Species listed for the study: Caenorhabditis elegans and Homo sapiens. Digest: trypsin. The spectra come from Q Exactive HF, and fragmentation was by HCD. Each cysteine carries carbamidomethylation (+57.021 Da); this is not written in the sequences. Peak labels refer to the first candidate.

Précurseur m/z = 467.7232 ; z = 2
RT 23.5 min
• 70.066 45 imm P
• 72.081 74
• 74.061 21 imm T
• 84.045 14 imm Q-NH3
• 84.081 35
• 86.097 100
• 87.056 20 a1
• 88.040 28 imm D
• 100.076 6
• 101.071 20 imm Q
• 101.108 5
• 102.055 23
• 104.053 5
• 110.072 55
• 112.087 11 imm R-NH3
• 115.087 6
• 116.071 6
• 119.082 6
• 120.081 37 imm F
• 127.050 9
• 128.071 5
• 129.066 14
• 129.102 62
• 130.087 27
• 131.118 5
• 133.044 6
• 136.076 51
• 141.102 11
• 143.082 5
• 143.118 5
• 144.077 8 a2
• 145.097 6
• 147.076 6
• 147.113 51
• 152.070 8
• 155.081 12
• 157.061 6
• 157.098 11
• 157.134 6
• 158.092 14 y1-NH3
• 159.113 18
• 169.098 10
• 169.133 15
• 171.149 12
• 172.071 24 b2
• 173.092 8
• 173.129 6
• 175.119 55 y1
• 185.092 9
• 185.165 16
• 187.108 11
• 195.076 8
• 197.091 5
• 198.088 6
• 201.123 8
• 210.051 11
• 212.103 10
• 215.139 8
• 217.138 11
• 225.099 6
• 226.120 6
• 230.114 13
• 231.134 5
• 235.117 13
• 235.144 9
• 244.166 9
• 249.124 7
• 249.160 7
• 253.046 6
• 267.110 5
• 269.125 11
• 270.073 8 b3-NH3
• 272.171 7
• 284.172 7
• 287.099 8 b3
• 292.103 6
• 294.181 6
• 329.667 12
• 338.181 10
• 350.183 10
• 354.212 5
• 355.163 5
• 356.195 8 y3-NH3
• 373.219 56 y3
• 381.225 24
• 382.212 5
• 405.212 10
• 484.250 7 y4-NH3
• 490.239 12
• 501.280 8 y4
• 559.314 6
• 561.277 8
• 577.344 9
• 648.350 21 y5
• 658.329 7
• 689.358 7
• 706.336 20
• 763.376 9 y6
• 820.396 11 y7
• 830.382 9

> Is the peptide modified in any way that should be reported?
No, nothing to report.

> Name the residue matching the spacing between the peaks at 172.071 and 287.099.
Peak-to-peak difference 115.028; matches aspartate (D), residue mass 115.027.

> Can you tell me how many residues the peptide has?
Peptide length = 8 residues.

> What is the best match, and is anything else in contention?
NGDFQPTR, very high, 99%

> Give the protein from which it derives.
26S proteasome non-ATPase regulatory subunit 4 (rpn-10, O61742, Caenorhabditis elegans), residues 18 to 25.

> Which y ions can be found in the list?
y1, y3, y4, y5, y6 and y7.

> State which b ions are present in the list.
b2 and b3.

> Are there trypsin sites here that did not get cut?
None present.